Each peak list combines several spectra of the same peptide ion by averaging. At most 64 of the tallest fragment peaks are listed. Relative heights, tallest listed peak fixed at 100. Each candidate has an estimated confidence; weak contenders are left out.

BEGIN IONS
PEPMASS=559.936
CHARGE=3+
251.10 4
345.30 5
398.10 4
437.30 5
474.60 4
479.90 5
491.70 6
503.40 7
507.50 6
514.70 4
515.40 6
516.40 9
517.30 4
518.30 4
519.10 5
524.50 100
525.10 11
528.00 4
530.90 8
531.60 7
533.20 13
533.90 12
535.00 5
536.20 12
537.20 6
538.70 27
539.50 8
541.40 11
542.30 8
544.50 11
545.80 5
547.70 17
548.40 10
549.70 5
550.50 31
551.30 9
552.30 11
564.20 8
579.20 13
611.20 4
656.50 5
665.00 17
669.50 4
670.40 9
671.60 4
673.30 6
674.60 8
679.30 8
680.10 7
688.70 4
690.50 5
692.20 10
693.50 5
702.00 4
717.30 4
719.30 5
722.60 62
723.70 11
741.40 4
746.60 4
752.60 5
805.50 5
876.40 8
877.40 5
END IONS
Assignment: SM[+15.9949]DSDIHALISM[+15.9949]AVR
ID confidence: 0.99
Other candidates: none in contention
Modified residues: oxidation on M2 and oxidation on M12
Molecular formula: C68H116N20O25S2
Share of listed intensity explained: 28%
Cleavages seen: 6 of 14
Source protein: Transcription initiation factor TFIID subunit 4 (taf4, Q9P7S4)
Position in protein: 146-160
Species: Schizosaccharomyces pombe
Order taken from the database: S1-M2, D3-D5, I6-H7, S11-R15
Matched peaks: 541.40 [b10-H2O²⁺] | 550.50 [b10²⁺] | 552.30 [b5] | 564.20 [y10²⁺] | 579.20 [y5] | 665.00 [y12²⁺ or b6] | 692.20 [y6] | 722.60 [y13²⁺] | 805.50 [y7] | 876.40 [y8] | 877.40 [y8 13C]

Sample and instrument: The sample analysed here came from Schizosaccharomyces pombe. The spectra were recorded with CID fragmentation. Fragment masses are of low resolution, good to about 0.5 m/z.